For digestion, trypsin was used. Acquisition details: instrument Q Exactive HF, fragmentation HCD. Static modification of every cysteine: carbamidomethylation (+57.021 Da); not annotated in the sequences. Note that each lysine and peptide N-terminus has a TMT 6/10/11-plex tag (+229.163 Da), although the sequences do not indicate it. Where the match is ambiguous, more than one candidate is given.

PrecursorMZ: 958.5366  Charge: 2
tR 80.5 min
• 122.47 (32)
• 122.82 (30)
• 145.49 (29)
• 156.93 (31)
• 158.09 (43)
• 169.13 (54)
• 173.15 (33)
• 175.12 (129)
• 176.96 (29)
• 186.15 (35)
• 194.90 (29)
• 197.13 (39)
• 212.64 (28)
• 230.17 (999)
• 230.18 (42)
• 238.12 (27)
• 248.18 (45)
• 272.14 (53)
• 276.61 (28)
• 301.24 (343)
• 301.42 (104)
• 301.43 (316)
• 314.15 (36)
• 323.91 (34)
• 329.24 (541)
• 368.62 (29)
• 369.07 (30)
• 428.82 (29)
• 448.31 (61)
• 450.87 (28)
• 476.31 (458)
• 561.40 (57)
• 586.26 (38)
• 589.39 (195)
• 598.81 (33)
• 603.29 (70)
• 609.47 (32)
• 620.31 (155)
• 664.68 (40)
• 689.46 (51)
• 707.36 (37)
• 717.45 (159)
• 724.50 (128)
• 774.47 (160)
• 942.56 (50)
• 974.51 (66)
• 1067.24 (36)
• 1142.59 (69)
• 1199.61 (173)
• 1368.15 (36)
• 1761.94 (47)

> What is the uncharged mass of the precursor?
First m/z − 1.00728, then × 2: 1915.059 Da.

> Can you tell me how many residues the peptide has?
Residues: 16.

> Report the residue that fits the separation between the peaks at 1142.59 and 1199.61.
The difference is 57.02, which corresponds to glycine (G), residue mass 57.02.

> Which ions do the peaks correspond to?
{"y(1) +R": 175.12, "y(5)": 620.31, "y(9)": 974.51, "y(11) +PA": 1142.59, "y(12) +G": 1199.61, "b(1) +V": 329.24, "b(2) +F": 476.31, "b(3) +L": 589.39, "b(4) +Q": 717.45, "b(5) +G": 774.47, "b(7) +PA": 942.56, "y(1)-NH3": 158.09, "y(2)-NH3": 272.14, "y(5)-NH3": 603.29, "a(1)": 301.24, "a(2)": 448.31, "a(3)": 561.40, "a(4)": 689.46, "internal-PV-CO": 169.13, "internal-PV": 197.13, "tag ion": 230.17}

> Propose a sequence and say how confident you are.
VFLQGPAPVGTPSFNR
Conf.: 0.99